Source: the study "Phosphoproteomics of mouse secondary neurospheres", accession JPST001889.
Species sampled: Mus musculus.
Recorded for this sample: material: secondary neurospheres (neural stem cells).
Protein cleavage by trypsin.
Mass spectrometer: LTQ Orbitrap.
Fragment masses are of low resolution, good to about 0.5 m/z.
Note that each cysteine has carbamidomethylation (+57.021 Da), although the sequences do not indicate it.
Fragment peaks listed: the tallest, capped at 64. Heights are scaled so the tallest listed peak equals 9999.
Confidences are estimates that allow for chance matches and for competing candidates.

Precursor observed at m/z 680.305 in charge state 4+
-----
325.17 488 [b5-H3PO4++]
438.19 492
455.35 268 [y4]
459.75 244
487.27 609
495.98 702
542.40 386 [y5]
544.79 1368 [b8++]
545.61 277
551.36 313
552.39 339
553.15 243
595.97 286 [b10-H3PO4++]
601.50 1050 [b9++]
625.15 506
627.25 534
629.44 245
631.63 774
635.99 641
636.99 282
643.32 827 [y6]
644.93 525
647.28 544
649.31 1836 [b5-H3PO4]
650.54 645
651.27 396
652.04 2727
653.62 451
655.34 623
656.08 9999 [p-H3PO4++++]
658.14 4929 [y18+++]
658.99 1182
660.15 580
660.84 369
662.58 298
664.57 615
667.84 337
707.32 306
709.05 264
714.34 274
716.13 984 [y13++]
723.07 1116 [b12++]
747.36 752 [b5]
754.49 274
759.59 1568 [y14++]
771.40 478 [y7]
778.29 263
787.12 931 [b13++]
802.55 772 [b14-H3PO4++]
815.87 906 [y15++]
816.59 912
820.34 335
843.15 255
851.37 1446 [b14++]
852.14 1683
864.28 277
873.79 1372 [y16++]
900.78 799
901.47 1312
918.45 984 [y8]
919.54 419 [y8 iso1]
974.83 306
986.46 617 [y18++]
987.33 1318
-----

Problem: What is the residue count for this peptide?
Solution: Peptide length = 23 residues.

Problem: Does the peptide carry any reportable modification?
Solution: Yes. To be listed: phosphorylation on S3 and phosphorylation on S5.

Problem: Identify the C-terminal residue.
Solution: Residue: lysine (K).

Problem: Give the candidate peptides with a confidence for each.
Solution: KRS[Phospho]QS[Phospho]PEDLSGVQEVFQTSGHNK
Posterior probability: 99%

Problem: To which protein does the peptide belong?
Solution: Proliferation marker protein Ki-67 (Mki67, E9PVX6), residues 2388 to 2410.

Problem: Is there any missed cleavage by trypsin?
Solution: Yes, 2: after K1 and R2.

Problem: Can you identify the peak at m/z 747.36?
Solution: At m/z 747.36: b5, corresponding to the first 5 residues (KRSQS), charge 1+.